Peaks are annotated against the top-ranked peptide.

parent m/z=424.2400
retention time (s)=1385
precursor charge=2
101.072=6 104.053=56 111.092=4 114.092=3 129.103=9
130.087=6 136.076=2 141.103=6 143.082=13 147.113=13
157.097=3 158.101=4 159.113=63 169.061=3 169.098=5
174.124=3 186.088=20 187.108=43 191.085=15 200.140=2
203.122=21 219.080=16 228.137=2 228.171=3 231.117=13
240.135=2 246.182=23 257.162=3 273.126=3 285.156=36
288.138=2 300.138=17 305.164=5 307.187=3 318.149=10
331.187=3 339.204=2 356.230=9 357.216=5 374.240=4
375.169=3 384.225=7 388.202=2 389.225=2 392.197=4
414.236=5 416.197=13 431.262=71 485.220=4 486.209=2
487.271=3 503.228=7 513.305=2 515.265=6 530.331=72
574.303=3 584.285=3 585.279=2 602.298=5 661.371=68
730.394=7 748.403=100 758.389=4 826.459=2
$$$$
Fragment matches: 147.113 is y1, 246.182 is y2, 374.240 is y3, 431.262 is y4, 530.331 is y5, 661.371 is y6, 331.187 is y6++, 748.403 is y7, 187.108 is b2, 318.149 is b3, 602.298 is b6, 129.103 is y1-H2O, 130.087 is y1-NH3, 228.171 is y2-H2O, 356.230 is y3-H2O, 357.216 is y3-NH3, 414.236 is y4-NH3, 513.305 is y5-NH3, 730.394 is y7-H2O, 169.098 is b2-H2O, 300.138 is b3-H2O, 584.285 is b6-H2O, 159.113 is a2, 574.303 is a6, 157.097 is VG internal, 186.088 is GQ internal, 191.085 is SM-CO internal, 200.140 is QV-CO internal, 203.122 is MV-CO internal, 219.080 is SM internal, 228.137 is QV internal, 231.117 is MV internal, 285.156 is VGQ internal, 288.138 is MVG internal, 375.169 is SMVG internal, 384.225 is VGQV internal, 416.197 is MVGQ internal, 101.072 is immonium Q, 104.053 is immonium M
Sequence: VSMVGQVK (99%)
Molecular formula: C36H66N10O11S
Monoisotopic mass: 846.4633 Da
Mass error: +2.5 ppm
Matched intensity: 89%
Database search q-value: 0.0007
Protein match: Protein phosphatase methylesterase 1 (PPME1, Q9Y570)
Position in protein: 229-236
Species: Homo sapiens
Neutral mass: 846.465 Da
Order not shown by the fragments: none

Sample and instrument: The analysed material came from Homo sapiens. The sample: strain: MKN-74; material: cells; health: stomach cancer; fraction: fraction 7. enzyme=trypsin. The mass spectrometer used was Q Exactive, with HCD as the fragmentation method.